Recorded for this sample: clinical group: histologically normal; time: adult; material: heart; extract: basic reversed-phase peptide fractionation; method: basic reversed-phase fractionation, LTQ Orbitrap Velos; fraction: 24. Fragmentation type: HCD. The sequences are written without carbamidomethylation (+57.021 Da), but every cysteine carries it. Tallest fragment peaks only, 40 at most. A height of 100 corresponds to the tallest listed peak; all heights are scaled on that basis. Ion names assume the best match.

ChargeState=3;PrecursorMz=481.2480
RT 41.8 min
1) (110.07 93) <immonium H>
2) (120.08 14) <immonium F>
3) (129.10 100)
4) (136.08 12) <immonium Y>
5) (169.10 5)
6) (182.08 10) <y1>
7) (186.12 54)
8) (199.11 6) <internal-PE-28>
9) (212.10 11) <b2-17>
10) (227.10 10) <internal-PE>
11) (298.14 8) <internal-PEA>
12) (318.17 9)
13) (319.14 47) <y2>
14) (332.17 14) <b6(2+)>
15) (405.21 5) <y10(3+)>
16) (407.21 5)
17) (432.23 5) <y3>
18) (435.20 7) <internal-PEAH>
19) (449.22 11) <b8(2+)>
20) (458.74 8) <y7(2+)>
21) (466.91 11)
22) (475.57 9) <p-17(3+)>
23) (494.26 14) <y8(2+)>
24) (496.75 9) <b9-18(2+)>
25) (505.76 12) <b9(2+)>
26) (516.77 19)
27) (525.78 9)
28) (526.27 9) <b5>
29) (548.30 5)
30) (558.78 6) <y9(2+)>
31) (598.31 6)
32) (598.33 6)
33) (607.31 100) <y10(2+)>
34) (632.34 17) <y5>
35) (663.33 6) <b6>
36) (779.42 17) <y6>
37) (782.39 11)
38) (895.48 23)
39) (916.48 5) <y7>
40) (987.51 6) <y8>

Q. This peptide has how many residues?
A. It contains 12 residues.

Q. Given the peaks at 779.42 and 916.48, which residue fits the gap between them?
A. The observed gap, 137.06, agrees with the residue mass of histidine (H), 137.06.

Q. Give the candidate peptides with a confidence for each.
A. [+43.0058]-GKPEAHFSLIHY [99%]